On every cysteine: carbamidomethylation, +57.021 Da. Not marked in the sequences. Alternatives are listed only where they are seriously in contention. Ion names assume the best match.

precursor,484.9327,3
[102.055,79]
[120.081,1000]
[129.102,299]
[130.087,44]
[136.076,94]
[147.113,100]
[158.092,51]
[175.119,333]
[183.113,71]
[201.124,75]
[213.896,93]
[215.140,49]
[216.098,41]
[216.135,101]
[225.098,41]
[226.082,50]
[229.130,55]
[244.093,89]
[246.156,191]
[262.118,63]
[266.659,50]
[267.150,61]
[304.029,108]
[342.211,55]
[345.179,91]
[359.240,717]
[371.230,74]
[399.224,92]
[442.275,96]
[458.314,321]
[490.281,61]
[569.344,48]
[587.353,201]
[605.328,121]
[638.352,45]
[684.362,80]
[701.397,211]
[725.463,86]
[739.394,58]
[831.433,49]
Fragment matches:
  102.055 Imm-E
  120.081 Imm-F
  158.092 y1-NH3
  175.119 y1
  216.098 int NE-CO
  216.135 b2
  226.082 int NE-H2O
  229.130 y2-NH3
  244.093 int NE
  246.156 y2
  262.118 int FN
  342.211 y3-NH3
  345.179 b3
  359.240 y3
  371.230 int KEI
  458.314 y4
  569.344 y5-H2O
  587.353 y5
  605.328 b5
  684.362 y6-NH3
  701.397 y6
  831.433 y7-NH3
Rank 1: SKEIFFNEVLAR [98%]
Monoisotopic mass: 1451.7773 Da | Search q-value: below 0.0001 | Protein match: site-specific DNA-methyltransferase (adenine-specific) (HCBAA847_2191, A0AAI8MQA0) | Order not shown by the fragments: S1-K2, I4-F5

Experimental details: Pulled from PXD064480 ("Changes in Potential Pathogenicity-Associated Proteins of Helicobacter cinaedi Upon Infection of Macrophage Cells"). Taxon: Helicobacter cinaedi CCUG 18818 = ATCC BAA-847. Sample conditions: strain: ATCC BAA-847. Protease for the digest: trypsin. The measurements were made on Q Exactive HF.